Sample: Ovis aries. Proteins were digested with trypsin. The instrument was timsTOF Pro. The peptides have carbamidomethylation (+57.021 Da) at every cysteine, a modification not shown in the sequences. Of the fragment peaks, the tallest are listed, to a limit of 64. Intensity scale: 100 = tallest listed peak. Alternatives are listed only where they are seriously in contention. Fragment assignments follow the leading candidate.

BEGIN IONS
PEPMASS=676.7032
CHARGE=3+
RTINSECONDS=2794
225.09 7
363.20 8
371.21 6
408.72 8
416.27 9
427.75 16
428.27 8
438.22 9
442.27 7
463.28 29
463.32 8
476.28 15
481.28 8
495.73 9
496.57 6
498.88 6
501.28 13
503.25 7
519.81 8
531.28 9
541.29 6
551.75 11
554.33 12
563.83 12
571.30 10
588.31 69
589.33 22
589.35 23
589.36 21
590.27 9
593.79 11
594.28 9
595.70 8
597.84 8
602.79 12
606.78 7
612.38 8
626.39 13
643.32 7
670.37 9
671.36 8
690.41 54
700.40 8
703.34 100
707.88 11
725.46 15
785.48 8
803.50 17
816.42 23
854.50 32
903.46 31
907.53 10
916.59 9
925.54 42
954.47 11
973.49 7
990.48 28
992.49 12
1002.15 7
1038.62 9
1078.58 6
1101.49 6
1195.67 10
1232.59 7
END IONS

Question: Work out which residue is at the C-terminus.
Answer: R (arginine).

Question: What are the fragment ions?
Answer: 416.27 y4+, 531.28 y5+, 588.31 y6+, 703.34 y7+, 816.42 y8+, 408.72 y8++, 903.46 y9+, 990.48 y10+, 442.27 b4+, 626.39 b6+, 725.46 b7+, 854.50 b8+, 427.75 b8++, 925.54 b9+, 463.28 b9++, 1038.62 b10+, 519.81 b10++, 643.32 y13-H2O++, 907.53 b9-H2O+, 554.33 b11-H2O++, 1195.67 b12-NH3+, 597.84 b12-H2O++

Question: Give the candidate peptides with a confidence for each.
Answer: {"AIEKLAVEALSSLDGDLAGR": "99%"}

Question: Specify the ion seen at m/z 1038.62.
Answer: That peak, m/z 1038.62, is b10+: the first 10 residues (AIEKLAVEAL), charge 1+.

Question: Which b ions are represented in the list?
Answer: b4, b6, b7, b8, b9 and b10.

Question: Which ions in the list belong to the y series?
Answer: y4, y5, y6, y7, y8, y9 and y10.